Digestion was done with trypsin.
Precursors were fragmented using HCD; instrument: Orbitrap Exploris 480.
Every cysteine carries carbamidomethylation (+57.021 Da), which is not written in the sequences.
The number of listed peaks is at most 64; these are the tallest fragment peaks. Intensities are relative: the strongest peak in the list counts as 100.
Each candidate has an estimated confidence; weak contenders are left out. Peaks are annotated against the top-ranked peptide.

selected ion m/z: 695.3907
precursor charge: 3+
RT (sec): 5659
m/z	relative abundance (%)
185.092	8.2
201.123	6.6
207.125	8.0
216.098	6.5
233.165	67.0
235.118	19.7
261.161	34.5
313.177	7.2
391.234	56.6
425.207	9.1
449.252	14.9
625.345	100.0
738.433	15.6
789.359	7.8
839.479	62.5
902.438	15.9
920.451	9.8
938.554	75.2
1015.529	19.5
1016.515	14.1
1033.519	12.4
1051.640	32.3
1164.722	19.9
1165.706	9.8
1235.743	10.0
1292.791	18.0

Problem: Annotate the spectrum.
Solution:
- y3, 391.234
- y5, 625.345
- y5(2+), 313.177
- y6, 738.433
- y7, 839.479
- y8, 938.554
- y9, 1051.640
- y10, 1164.722
- y11, 1235.743
- y12, 1292.791
- b2, 261.161
- b9, 920.451
- b10, 1033.519
- b9-H2O, 902.438
- b10-H2O, 1015.529
- b10-NH3, 1016.515
- a2, 233.165
- internal VT, 201.123
- internal PH-CO, 207.125
- internal TN, 216.098
- internal PH, 235.118
- internal TIPH, 449.252

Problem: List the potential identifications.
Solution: IFTTNSQGALIVTIPHPFK, 99%

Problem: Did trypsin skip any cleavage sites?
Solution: No, none.

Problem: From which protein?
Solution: Vitellogenin domain-containing protein (RvY_01091-1, A0A1D1UL60, Ramazzottius varieornatus), residues 2604 to 2622.

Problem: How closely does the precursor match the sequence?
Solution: The calculated value is m/z 695.3895, and the resulting error is +1.8 ppm.

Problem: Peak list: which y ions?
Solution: y3, y5, y6, y7, y8, y9, y10, y11 and y12.